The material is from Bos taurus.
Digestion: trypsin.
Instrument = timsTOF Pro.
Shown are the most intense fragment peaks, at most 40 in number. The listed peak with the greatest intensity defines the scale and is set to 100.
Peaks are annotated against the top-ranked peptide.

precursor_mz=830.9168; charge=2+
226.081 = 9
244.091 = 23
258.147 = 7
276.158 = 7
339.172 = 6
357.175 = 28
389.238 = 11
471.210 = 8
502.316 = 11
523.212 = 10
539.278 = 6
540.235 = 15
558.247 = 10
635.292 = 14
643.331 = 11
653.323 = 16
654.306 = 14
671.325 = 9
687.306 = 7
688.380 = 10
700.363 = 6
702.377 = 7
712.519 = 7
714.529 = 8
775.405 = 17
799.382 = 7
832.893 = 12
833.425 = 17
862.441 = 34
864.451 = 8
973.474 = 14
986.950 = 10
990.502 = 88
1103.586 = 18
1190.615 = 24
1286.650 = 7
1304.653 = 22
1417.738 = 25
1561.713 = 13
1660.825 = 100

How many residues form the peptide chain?
15 residues in total.

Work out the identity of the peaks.
b2-H2O = 226.081, b2 = 244.091, y2-H2O = 258.147, y2 = 276.158, b3-H2O = 339.172, b3 = 357.175, y3 = 389.238, b4 = 471.210, y4 = 502.316, b5-H2O = 540.235, b5 = 558.247, a6 = 643.331, b6-H2O = 653.323, b6-NH3 = 654.306, b6 = 671.325, y6 = 688.380, y13-H2O^2+ = 700.363, y7 = 775.405, b7 = 799.382, y8 = 862.441, y9-NH3 = 973.474, y9 = 990.502, y10 = 1103.586, y11 = 1190.615, y12-H2O = 1286.650, y12 = 1304.653, y13 = 1417.738, precursor = 1660.825

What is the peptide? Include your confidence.
NEINSIQSSEGLLEK (very strong, 99%)

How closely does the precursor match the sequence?
Theoretical m/z = 830.9230, thus error = -7.5 ppm.

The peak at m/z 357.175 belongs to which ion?
At m/z 357.175 the ion is b3, which denotes the first 3 residues (NEI), charge 1+.

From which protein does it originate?
Mediator of RNA polymerase II transcription subunit 17 (MED17, Q5BIR6), residues 416 to 430.

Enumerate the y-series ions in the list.
y2, y3, y4, y6, y7, y8, y9, y10, y11, y12 and y13.